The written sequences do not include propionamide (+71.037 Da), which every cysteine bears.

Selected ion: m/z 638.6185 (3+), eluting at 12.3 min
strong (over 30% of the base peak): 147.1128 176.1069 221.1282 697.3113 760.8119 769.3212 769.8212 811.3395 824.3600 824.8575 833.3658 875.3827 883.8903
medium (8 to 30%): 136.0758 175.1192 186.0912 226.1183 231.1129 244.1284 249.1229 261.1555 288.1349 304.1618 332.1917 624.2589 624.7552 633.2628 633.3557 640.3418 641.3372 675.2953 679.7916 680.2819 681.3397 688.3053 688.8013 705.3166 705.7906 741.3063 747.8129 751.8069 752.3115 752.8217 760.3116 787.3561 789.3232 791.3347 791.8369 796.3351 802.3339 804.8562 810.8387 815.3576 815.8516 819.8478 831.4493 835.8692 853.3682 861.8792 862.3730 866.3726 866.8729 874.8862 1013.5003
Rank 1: FTGSQPFGQGVEHATANK with a calcium ion in place of two protons (+37.947 Da) (unlocalised) (0.90)
Source protein: Thrombospondin-1 (THBS1, P07996); Precursor neutral mass: 1912.834 Da
Fragment matches: y1 147.1128 | a2 221.1282 | internal-QP 226.1183 | b2-H2O 231.1129 | y2-NH3 244.1284 | b2 249.1229 | y2 261.1555 | b3-H2O 288.1349 | y3 332.1917 | y6 641.3372 | y13-H2O²⁺ 688.3053 | y13-NH3²⁺ 688.8013 | y13²⁺ 697.3113 | b13²⁺ 705.7906 | b14²⁺ 741.3063 | y14-NH3²⁺ 752.8217 | b15²⁺ 791.8369 | y15²⁺ 804.8562 | y16-H2O²⁺ 824.3600 | y16-NH3²⁺ 824.8575 | y16²⁺ 833.3658 | y17-H2O²⁺ 874.8862 | y17-H2O²⁺ M+1 875.3827 | y17²⁺ 883.8903

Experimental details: The sample was sourced from Homo sapiens. Conditions of this sample: material: cerebral thrombus; clinical group: acute ischemic stroke with large vessel occlusion; treatment: mechanical thrombectomy; extract: gel portion 130-40 kDa, in-gel tryptic digest. The proteins were cleaved with trypsin. The instrument in this experiment was Q Exactive; ions were fragmented by HCD.